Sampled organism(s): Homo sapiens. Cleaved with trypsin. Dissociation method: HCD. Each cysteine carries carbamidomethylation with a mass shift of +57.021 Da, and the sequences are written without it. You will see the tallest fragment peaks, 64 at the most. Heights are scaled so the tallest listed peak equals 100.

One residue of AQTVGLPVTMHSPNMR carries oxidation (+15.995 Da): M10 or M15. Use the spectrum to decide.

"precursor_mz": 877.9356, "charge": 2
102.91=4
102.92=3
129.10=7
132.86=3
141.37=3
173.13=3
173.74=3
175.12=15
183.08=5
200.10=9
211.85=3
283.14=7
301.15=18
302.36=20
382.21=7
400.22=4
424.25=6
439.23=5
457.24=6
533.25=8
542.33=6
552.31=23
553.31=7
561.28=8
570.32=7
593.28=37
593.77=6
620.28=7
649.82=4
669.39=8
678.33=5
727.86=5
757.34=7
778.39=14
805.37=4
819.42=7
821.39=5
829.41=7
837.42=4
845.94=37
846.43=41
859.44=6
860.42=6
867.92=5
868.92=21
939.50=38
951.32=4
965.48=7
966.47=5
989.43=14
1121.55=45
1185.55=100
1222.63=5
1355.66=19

AQTVGLPVTMHSPNM[Oxidation]R, modified at M15. The site that agrees with y4 at 533.25, y5 at 620.28 and y6 at 757.34 is M15 and not M10.

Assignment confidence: 99%
Peak annotations: 175.12 = y1, 533.25 = y4, 620.28 = y5, 757.34 = y6, 989.43 = y8, 1185.55 = y10, 593.28 = y10²⁺, 649.82 = y11²⁺, 1355.66 = y12, 678.33 = y12²⁺, 727.86 = y13²⁺, 778.39 = y14²⁺, 200.10 = b2, 301.15 = b3, 400.22 = b4, 457.24 = b5, 570.32 = b6, 1222.63 = b12, 1121.55 = y10-CH4SO, 561.28 = y10-CH4SO²⁺, 183.08 = b2-NH3, 283.14 = b3-H2O, 382.21 = b4-H2O, 439.23 = b5-H2O, 552.31 = b6-H2O, 542.33 = a6, 845.94 = p-CH4SO²⁺, 868.92 = p-H2O²⁺